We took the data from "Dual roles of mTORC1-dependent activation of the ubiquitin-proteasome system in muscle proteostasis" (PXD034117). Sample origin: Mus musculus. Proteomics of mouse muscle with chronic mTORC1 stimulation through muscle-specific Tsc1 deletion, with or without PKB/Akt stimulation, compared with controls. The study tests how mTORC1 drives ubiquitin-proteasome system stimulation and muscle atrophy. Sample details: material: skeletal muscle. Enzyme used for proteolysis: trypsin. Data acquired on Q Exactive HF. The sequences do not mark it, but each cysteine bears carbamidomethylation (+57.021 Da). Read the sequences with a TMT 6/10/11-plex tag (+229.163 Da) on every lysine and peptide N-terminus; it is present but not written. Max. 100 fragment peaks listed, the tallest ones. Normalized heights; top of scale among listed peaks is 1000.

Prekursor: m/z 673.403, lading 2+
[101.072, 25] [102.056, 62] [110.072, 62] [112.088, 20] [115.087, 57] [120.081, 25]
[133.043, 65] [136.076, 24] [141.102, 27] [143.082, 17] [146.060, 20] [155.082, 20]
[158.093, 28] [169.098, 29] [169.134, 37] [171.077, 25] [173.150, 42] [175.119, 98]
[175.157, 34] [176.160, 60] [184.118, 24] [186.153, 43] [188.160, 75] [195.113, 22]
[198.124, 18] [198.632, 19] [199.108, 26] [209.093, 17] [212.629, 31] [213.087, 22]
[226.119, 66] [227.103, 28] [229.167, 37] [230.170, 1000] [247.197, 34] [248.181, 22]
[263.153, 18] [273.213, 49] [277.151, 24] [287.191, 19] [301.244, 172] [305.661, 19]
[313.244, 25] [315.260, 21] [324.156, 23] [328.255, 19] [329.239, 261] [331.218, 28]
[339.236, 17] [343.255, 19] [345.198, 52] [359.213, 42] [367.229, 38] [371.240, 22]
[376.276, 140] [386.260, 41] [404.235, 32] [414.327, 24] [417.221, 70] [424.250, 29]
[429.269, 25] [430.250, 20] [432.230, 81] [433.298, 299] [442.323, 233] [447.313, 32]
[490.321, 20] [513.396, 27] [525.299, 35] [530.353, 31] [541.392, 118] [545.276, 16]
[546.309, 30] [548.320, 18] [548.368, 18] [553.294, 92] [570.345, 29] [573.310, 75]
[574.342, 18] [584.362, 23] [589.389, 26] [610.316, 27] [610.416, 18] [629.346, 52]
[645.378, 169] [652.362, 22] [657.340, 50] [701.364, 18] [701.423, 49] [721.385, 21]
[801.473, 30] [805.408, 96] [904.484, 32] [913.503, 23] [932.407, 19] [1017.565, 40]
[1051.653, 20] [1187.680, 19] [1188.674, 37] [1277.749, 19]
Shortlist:
1. VLVCPDGK [99%]
Calculated monoisotopic mass: 1344.7841 Da
Explained intensity: 50%
Backbone bonds with an ion: 7 of 7
Protein: Isocitrate dehydrogenase [NADP], mitochondrial (Idh2, P54071)
Residues: 333-340
Organism: Mus musculus
Precursor neutral mass: 1344.791 Da
Termini: one end was not made by the enzyme
Order not fixed by the main ion series: none
Ion assignments: intact tag = 230.170 | y2 = 433.298 | b1 = 329.239 | b2 = 442.323 | a1 = 301.244 | y4 = 645.378 | y1 = 376.276 | b3 = 541.392 | y5 = 805.408 | imm(C(cam)) = 133.043 | b4 = 701.423 | y7 = 1017.565 | y6 = 904.484 | a3 = 513.396 | a2 = 414.327 | b6 = 913.503 | y3 = 548.320